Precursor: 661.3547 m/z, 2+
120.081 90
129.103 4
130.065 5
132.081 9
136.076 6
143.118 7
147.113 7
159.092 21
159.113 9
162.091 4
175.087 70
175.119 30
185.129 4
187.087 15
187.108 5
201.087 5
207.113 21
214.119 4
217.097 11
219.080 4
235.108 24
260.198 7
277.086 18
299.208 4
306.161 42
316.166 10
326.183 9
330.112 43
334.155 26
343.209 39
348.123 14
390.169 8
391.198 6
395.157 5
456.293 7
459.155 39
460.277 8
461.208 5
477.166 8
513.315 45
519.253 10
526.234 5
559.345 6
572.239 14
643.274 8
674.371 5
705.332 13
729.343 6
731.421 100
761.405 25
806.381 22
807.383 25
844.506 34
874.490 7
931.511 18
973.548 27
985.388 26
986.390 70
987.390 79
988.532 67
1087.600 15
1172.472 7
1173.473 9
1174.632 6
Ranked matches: {"FSVGGLSDVAEIK": 0.99}
Elemental formula: C59H96N14O20 | Theoretical neutral mass: 1320.6925 Da | Precursor error: +1.8 ppm | Matched intensity: 26% | Bond coverage: 11 of 12 | Residues the ladder does not order: A10-E11
Interpreted peaks: imm F = 120.081 | y10 = 988.532 | y7 = 761.405 | b2 = 235.108 | a2 = 207.113 | y9 = 931.511 | y11 = 1087.600 | b2-H2O = 217.097 | b3-H2O = 316.166 | y4 = 460.277 | y2 = 260.198 | y1 = 147.113 | y8 = 874.490 | y5 = 559.345 | b4 = 391.198 | y12 = 1174.632 | y6 = 674.371 | y1-H2O = 129.103 | int(VGG) = 214.119

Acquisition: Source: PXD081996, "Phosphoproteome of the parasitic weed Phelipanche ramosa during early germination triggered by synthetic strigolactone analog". Phenol protein extraction with phosphatase inhibitors, SP3 trypsin digestion, TiO2 phosphopeptide enrichment; nanoLC (PepMap Neo C18, 120 min gradient) on Orbitrap Exploris 240, data-dependent HCD, label-free. Recorded for this sample: organism: Phelipanche ramosa; material: seeds. Enzymatic digestion was performed using trypsin. Setup: Orbitrap Exploris 240, HCD.